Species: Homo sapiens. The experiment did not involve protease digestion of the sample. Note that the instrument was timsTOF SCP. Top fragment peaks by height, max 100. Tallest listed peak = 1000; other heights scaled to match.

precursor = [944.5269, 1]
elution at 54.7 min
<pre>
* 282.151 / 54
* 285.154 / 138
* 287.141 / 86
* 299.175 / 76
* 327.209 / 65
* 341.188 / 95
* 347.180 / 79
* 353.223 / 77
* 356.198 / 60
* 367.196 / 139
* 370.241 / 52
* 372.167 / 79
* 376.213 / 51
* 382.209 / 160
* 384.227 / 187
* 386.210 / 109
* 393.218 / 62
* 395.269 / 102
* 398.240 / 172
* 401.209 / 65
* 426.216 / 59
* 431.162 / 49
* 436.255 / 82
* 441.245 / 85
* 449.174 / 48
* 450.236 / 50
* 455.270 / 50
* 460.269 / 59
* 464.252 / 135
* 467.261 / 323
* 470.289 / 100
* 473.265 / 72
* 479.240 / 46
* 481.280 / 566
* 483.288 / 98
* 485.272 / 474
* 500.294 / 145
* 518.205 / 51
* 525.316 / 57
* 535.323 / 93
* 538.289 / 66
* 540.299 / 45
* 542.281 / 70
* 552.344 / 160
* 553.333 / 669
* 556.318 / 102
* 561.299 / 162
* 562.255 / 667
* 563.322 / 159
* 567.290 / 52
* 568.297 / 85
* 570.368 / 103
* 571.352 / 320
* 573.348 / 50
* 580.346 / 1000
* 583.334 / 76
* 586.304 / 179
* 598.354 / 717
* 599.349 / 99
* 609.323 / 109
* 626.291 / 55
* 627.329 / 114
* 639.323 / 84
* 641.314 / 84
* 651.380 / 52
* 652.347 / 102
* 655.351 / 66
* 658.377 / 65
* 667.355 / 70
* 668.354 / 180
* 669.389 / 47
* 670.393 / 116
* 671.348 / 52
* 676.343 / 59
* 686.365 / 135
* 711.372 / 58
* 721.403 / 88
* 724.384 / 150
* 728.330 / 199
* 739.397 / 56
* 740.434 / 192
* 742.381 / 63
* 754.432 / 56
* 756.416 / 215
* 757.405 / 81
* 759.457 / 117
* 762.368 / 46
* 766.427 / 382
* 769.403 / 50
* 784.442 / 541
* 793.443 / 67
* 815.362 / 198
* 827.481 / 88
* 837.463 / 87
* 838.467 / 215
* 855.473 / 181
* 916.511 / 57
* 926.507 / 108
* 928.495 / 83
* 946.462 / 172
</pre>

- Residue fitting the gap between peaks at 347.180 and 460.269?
  Here the gap is 113.089, a match for leucine or isoleucine (L/I) with its residue mass of 113.084.

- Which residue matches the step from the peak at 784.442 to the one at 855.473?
  The gap amounts to 71.031; the matching residue is alanine (A) at residue mass 71.037.

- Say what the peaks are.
  347.180,y3 +WAA
460.269,y4 +I
561.299,y5 +T
759.457,y7 +VV
285.154,b3 +GQV
384.227,b4 +V
485.272,b5 +T
598.354,b6 +I
784.442,b7 +W
855.473,b8 +A
367.196,b4-NH3
467.261,b5-H2O
580.346,b6-H2O
766.427,b7-H2O
837.463,b8-H2O
838.467,b8-NH3
570.368,a6
827.481,a8
926.507,prec-H2O
327.209,internal QVV
500.294,internal VTIW
599.349,b6 13C

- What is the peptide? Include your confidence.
    GQVVTIWAA [0.99]

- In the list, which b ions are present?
  b3, b4, b5, b6, b7 and b8.

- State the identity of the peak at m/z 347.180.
  The peak at m/z 347.180 is y3: the last 3 residues (WAA), charge 1+.